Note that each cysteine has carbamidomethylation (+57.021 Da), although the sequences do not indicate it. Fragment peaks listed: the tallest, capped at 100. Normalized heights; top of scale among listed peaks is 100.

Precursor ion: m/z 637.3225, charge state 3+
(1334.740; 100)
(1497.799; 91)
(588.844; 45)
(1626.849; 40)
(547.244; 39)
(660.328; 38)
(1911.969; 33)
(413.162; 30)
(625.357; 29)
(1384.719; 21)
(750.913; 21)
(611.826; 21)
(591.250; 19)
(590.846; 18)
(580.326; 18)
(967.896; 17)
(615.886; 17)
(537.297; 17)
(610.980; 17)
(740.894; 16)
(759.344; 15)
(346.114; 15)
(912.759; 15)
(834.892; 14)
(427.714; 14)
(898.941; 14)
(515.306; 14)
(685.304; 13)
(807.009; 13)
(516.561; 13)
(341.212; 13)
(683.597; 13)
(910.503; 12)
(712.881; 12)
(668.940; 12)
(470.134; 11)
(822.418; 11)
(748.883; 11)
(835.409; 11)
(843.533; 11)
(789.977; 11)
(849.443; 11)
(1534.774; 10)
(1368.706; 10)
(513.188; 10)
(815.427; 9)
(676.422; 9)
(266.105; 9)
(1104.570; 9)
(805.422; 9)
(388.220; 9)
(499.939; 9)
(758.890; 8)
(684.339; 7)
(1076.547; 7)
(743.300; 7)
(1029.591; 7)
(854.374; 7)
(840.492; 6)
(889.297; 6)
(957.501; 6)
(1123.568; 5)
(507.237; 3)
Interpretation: (pyro)-QTAEYSAFKLENERLK, highly likely, 90%
PTMs: cyclisation to pyroglutamate on the N-terminus | Theoretical neutral mass: 1908.9581 Da | From protein: Outer dense fiber protein 2 (Odf2, A3KGV1) | Precursor neutral mass: 1908.946 Da | Residues whose order the peaks leave open: Q1-T2, S6-A7, K9-K16
Matched peaks: y8 at 1029.59, y8^2+ at 515.31, y9^2+ at 588.84, y11 at 1334.74, y12 at 1497.80, y13 at 1626.85, y14^2+ at 849.44, b4 at 413.16, y9-17^2+ at 580.33, y12-17^2+ at 740.89, y13-17^2+ at 805.42

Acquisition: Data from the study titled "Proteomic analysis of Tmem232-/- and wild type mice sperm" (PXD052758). The sample was prepared from Mus musculus. Recorded for this sample: material: sperm from caudal epididymis; time: 8 weeks old; multiplexed genotypes: Tmem232 knockout and wild type. Proteins were cut into peptides with trypsin. Instrument used: timsTOF Pro. Note that fragments of known charge are reported as if singly charged.